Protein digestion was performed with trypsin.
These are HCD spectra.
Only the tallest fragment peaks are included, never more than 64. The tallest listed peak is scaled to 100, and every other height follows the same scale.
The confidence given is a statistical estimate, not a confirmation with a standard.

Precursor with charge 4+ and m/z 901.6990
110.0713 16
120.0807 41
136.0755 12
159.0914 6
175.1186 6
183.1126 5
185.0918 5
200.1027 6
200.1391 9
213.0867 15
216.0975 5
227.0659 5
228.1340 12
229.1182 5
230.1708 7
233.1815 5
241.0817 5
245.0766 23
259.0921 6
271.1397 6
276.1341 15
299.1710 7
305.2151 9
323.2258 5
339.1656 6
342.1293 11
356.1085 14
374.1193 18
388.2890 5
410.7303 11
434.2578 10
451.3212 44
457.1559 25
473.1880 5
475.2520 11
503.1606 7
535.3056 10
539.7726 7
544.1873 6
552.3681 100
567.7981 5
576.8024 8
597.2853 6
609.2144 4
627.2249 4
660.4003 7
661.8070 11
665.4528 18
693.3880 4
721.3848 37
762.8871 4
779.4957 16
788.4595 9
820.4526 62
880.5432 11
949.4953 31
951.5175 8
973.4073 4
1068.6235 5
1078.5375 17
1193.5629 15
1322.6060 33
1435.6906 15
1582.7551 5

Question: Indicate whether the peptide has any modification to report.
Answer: Yes. Mods: a TMTpro tag on the N-terminus and a TMTpro tag on K26.

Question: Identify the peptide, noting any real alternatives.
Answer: (tmtpro)-ETWVEEDELFQVQAAPDEDSTTNITK(tmtpro), 99%

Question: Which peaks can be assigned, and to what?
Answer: immonium F at 120.0807, immonium W at 159.0914, int. PD-CO at 185.0918, int. QA at 200.1027, int. QV-CO at 200.1391, int. PD at 213.0867, int. TN at 216.0975, int. ED-H2O at 227.0659, int. QV at 228.1340, int. VE at 229.1182, int. EE-H2O at 241.0817, int. ED at 245.0766, int. EE at 259.0921, int. QAA at 271.1397, int. FQ at 276.1341, int. VQA at 299.1710, whole tag at 305.2151, int. PDE at 342.1293, int. EED-H2O at 356.1085, int. EED at 374.1193, b1+ at 434.2578, y1+ at 451.3212, int. PDED at 457.1559, int. VEED at 473.1880, int. EEDE at 503.1606, b2+ at 535.3056, int. PDEDS at 544.1873, y2+ at 552.3681, y3+ at 665.4528, a3+ at 693.3880, b3+ at 721.3848, y11++ at 762.8871, y4+ at 779.4957, b4+ at 820.4526, y5+ at 880.5432, b5+ at 949.4953, y7+ at 1068.6235, b6+ at 1078.5375, b7+ at 1193.5629, b8+ at 1322.6060, b9+ at 1435.6906, b10+ at 1582.7551

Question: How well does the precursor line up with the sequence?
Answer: m/z calculated: 901.7013. Resulting error: -2.6 ppm.